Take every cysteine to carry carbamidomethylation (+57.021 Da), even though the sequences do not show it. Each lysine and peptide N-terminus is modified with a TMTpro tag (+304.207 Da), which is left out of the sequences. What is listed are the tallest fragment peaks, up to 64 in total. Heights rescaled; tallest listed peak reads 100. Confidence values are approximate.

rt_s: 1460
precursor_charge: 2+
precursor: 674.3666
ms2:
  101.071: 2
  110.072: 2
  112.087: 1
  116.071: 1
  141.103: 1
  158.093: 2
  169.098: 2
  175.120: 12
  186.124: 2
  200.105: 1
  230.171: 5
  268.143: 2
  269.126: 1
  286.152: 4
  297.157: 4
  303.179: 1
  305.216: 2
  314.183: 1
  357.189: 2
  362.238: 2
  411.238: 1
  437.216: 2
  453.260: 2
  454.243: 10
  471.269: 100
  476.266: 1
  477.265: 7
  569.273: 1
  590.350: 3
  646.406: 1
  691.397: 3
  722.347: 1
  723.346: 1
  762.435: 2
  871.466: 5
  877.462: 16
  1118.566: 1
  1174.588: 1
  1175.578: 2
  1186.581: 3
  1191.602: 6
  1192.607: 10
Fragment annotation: 101.071 is immonium Q | 112.087 is immonium R-NH3 | 141.103 is internal PA-CO | 158.093 is y1-NH3 | 169.098 is internal PA | 175.120 is y1 | 200.105 is internal AQ | 286.152 is y2-NH3 | 297.157 is internal PAQ | 303.179 is y2 | 305.216 is whole tag | 357.189 is y3-NH3 | 362.238 is b1 | 453.260 is y4-H2O | 454.243 is y4-NH3 | 471.269 is y4 | 477.265 is b2 | 569.273 is y5-NH3 | 590.350 is b3 | 691.397 is b4 | 762.435 is b5 | 871.466 is y8 | 877.462 is b6
Plausible peptides:
1. GDLTADPAQR: 0.99
Share of listed intensity explained: 80% | Taxon: Mus musculus | Precursor neutral mass: 1346.719 Da | Residues whose order the peaks leave open: P7-A8

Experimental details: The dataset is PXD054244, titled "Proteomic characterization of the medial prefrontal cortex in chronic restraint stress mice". Derived from Mus musculus. Conditions of this sample: material: medial prefrontal cortex. Proteins were proteolysed with trypsin. Mass spectrometer: Orbitrap Fusion Lumos.